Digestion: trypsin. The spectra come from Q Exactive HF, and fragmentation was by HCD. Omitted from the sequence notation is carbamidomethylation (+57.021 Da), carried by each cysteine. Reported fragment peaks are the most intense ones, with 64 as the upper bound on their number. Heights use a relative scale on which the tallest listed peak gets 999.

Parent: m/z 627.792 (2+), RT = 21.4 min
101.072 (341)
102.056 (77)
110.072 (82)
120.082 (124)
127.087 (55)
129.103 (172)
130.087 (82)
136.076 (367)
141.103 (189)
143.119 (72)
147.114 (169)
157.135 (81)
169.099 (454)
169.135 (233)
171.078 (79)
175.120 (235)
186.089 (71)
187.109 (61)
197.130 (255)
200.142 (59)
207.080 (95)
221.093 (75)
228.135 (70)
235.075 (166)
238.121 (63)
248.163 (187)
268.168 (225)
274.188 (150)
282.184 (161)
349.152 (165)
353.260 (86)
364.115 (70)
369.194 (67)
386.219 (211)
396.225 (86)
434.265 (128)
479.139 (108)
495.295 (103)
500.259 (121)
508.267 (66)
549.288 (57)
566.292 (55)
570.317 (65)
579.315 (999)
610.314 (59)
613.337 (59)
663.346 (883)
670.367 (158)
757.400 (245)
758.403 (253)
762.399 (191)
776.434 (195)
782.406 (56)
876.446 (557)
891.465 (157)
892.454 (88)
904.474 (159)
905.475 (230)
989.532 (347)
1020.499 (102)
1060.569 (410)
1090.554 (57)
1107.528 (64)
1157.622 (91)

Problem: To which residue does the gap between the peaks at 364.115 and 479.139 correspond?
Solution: They sit 115.024 apart, and that matches aspartate (D) (residue mass 115.027).

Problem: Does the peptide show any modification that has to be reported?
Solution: Yes. Modification entry: oxidation on M1.

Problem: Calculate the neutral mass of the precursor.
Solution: 1253.569 Da, where the mass equals 2 times (m/z − 1.00728).

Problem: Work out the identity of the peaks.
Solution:
immonium E	102.06
immonium Y	136.08
b2-CH4SO	171.08
y1	175.12
a2	207.08
b2	235.08
y2	274.19
b3	364.12
b4	479.14
y4	566.29
y5	663.35
y6	776.43
y7	891.47
y8	1020.50
y9	1107.53

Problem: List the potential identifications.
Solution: M(ox)SEDLPYEVR
Reliability: firm

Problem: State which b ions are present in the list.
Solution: b2, b3 and b4.